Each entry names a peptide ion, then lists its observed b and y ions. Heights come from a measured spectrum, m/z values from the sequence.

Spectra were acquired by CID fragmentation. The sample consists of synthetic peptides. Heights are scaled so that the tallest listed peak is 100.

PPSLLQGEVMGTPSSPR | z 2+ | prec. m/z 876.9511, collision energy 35
#1 (272.172,2) "y(2)"
#2 (282.145,7) "b(3)"
#3 (359.204,4) "y(3)"
#4 (395.229,18) "b(4)"
#5 (446.236,4) "y(4)"
#6 (466.237,2) "y(9)^2"
#7 (508.313,25) "b(5)"
#8 (543.289,72) "y(5)"
#9 (623.298,1) "y(12)^2"
#10 (636.372,22) "b(6)"
#11 (644.336,13) "y(6)"
#12 (679.840,1) "y(13)^2"
#13 (693.393,4) "b(7)"
#14 (701.358,49) "y(7)"
#15 (736.382,2) "y(14)^2"
#16 (822.436,29) "b(8)"
#17 (828.425,24) "y(16)^2"
#18 (832.398,51) "y(8)"
#19 (921.504,21) "b(9)"
#20 (931.467,45) "y(9)"
#21 (1052.544,14) "b(10)"
#22 (1060.509,18) "y(10)"
#23 (1109.566,3) "b(11)"
#24 (1117.531,100) "y(11)"
#25 (1210.614,12) "b(12)"
#26 (1245.589,58) "y(12)"
#27 (1307.666,2) "b(13)"
#28 (1358.673,28) "y(13)"
#29 (1394.698,2) "b(14)"
#30 (1471.757,15) "y(14)"
#31 (1481.730,1) "b(15)"
#32 (1558.789,11) "y(15)"
#33 (1655.842,4) "y(16)"

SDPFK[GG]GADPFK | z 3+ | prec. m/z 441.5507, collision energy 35
#1 (203.066,22) "b(2)"
#2 (289.153,1) "y(5)^2"
#3 (294.181,1) "y(2)"
#4 (300.119,3) "b(3)"
#5 (317.663,2) "y(6)^2"
#6 (345.166,18) "b(5)^2"
#7 (373.677,3) "b(6)^2"
#8 (391.234,15) "y(3)"
#9 (409.196,12) "b(7)^2"
#10 (447.187,5) "b(4)"
#11 (466.709,4) "b(8)^2"
#12 (506.261,12) "y(4)"
#13 (512.267,2) "y(8)^2"
#14 (560.793,100) "y(9)^2"
#15 (577.298,5) "y(5)"
#16 (588.770,5) "b(10)^2"
#17 (618.306,1) "y(10)^2"
#18 (634.320,23) "y(6)"
#19 (689.325,1) "b(5)"

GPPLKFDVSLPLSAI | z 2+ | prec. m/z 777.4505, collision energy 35
#1 (290.171,2) "y(3)"
#2 (365.218,3) "b(4)"
#3 (493.313,3) "b(5)"
#4 (500.308,67) "y(5)"
#5 (576.327,2) "b(11)^2"
#6 (613.392,9) "y(6)"
#7 (632.869,4) "b(12)^2"
#8 (640.382,3) "b(6)"
#9 (676.385,5) "b(13)^2"
#10 (700.424,13) "y(7)"
#11 (711.903,21) "b(14)^2"
#12 (755.409,9) "b(7)"
#13 (799.492,2) "y(8)"
#14 (854.477,33) "b(8)"
#15 (914.519,1) "y(9)"
#16 (941.509,11) "b(9)"
#17 (1054.593,100) "b(10)"
#18 (1061.588,3) "y(10)"
#19 (1189.683,3) "y(11)"
#20 (1264.730,8) "b(12)"
#21 (1351.762,1) "b(13)"
#22 (1399.820,3) "y(13)"

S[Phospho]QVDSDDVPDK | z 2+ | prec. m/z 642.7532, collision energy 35
#1 (262.140,3) "y(2)"
#2 (296.064,5) "b(2)"
#3 (359.193,100) "y(3)"
#4 (388.177,2) "y(7)^2"
#5 (395.133,12) "b(3)"
#6 (458.261,9) "y(4)"
#7 (495.225,7) "y(9)^2"
#8 (510.160,10) "b(4)"
#9 (559.254,2) "y(10)^2"
#10 (573.288,6) "y(5)"
#11 (597.192,8) "b(5)"
#12 (688.315,3) "y(6)"
#13 (712.219,2) "b(6)"
#14 (775.347,13) "y(7)"
#15 (827.245,5) "b(7)"
#16 (890.374,28) "y(8)"
#17 (926.314,37) "b(8)"
#18 (989.442,8) "y(9)"
#19 (1023.367,1) "b(9)"
#20 (1138.394,3) "b(10)"

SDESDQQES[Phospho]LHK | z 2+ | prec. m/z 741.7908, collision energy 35
#1 (332.109,2) "b(3)"
#2 (534.168,3) "b(5)"
#3 (564.254,2) "y(4)"
#4 (576.240,2) "y(9)^2"
#5 (640.761,2) "y(10)^2"
#6 (662.226,1) "b(6)"
#7 (693.297,100) "y(5)"
#8 (790.285,1) "b(7)"
#9 (1336.469,1) "b(11)"

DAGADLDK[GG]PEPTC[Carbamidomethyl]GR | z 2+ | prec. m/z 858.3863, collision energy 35
#1 (315.130,2) "b(4)"
#2 (392.171,3) "y(3)"
#3 (430.157,4) "b(5)"
#4 (493.219,1) "y(4)"
#5 (529.756,6) "y(8)^2"
#6 (543.241,7) "b(6)"
#7 (587.269,3) "y(9)^2"
#8 (590.271,44) "y(5)"
#9 (643.812,6) "y(10)^2"
#10 (658.268,12) "b(7)"
#11 (701.325,7) "y(11)^2"
#12 (719.314,4) "y(6)"
#13 (736.844,3) "y(12)^2"
#14 (765.354,7) "y(13)^2"
#15 (816.367,100) "y(7)"
#16 (900.406,30) "b(8)"
#17 (1058.505,29) "y(8)"
#18 (1126.501,14) "b(10)"
#19 (1173.532,15) "y(9)"
#20 (1286.616,6) "y(10)"
#21 (1324.602,2) "b(12)"
#22 (1401.643,3) "y(11)"
#23 (1484.632,1) "b(13)"

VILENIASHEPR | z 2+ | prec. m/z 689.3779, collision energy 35
#1 (213.160,9) "b(2)"
#2 (272.172,73) "y(2)"
#3 (326.244,5) "b(3)"
#4 (348.675,1) "y(6)^2"
#5 (401.214,16) "y(3)"
#6 (405.217,1) "y(7)^2"
#7 (455.286,5) "b(4)"
#8 (462.238,15) "y(8)^2"
#9 (526.760,16) "y(9)^2"
#10 (538.273,21) "y(4)"
#11 (553.796,6) "b(10)^2"
#12 (569.329,11) "b(5)"
#13 (583.302,100) "y(10)^2"
#14 (625.305,55) "y(5)"
#15 (639.844,26) "y(11)^2"
#16 (682.413,7) "b(6)"
#17 (696.342,51) "y(6)"
#18 (753.451,6) "b(7)"
#19 (809.426,21) "y(7)"
#20 (840.483,2) "b(8)"
#21 (923.469,54) "y(8)"
#22 (977.541,14) "b(9)"
#23 (1052.512,28) "y(9)"
#24 (1106.584,85) "b(10)"
#25 (1165.596,31) "y(10)"
#26 (1203.637,3) "b(11)"

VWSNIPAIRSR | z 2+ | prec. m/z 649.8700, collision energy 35
#1 (262.151,8) "y(2)"
#2 (286.155,26) "b(2)"
#3 (350.217,16) "y(6)^2"
#4 (373.187,4) "b(3)"
#5 (406.759,10) "y(7)^2"
#6 (418.252,8) "y(3)"
#7 (463.780,5) "y(8)^2"
#8 (487.230,14) "b(4)"
#9 (507.296,27) "y(9)^2"
#10 (531.336,5) "y(4)"
#11 (600.314,51) "b(5)"
#12 (602.373,4) "y(5)"
#13 (699.426,100) "y(6)"
#14 (768.404,1) "b(7)"
#15 (812.510,8) "y(7)"
#16 (881.488,2) "b(8)"
#17 (926.553,5) "y(8)"
#18 (1013.585,18) "y(9)"
#19 (1037.589,8) "b(9)"
#20 (1124.621,12) "b(10)"

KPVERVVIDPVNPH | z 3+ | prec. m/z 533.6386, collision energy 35
#1 (156.077,2) "y(1)"
#2 (226.155,1) "b(2)"
#3 (253.130,15) "y(2)"
#4 (282.150,4) "y(5)^2"
#5 (339.664,2) "y(6)^2"
#6 (367.172,3) "y(3)"
#7 (396.206,1) "y(7)^2"
#8 (404.756,5) "b(7)^2"
#9 (461.298,6) "b(8)^2"
#10 (518.811,81) "b(9)^2"
#11 (563.294,57) "y(5)"
#12 (567.338,3) "b(10)^2"
#13 (573.325,1) "y(10)^2"
#14 (610.367,1) "b(5)"
#15 (616.872,10) "b(11)^2"
#16 (637.846,4) "y(11)^2"
#17 (673.893,44) "b(12)^2"
#18 (678.321,6) "y(6)"
#19 (687.380,12) "y(12)^2"
#20 (722.420,10) "b(13)^2"
#21 (735.907,100) "y(13)^2"
#22 (791.405,3) "y(7)"
#23 (921.588,1) "b(8)"
#24 (1036.615,3) "b(9)"

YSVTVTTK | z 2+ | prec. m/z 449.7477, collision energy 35
#1 (147.113,2) "y(1)"
#2 (224.642,3) "y(4)^2"
#3 (248.160,3) "y(2)"
#4 (251.103,40) "b(2)"
#5 (324.700,3) "y(6)^2"
#6 (349.208,10) "y(3)"
#7 (350.171,3) "b(3)"
#8 (549.324,55) "y(5)"
#9 (550.287,13) "b(5)"
#10 (648.393,100) "y(6)"
#11 (735.425,26) "y(7)"

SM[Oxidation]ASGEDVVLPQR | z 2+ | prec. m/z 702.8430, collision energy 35
#1 (235.075,3) "b(2)"
#2 (306.112,2) "b(3)"
#3 (393.144,2) "b(4)"
#4 (400.230,100) "y(3)"
#5 (513.314,65) "y(4)"
#6 (579.208,4) "b(6)"
#7 (585.809,3) "y(11)^2"
#8 (612.383,23) "y(5)"
#9 (694.235,14) "b(7)"
#10 (711.451,6) "y(6)"
#11 (793.303,12) "b(8)"
#12 (826.478,10) "y(7)"
#13 (892.372,38) "b(9)"
#14 (955.521,3) "y(8)"
#15 (1005.456,72) "b(10)"
#16 (1012.542,11) "y(9)"
#17 (1099.574,9) "y(10)"
#18 (1170.611,13) "y(11)"
#19 (1230.567,2) "b(12)"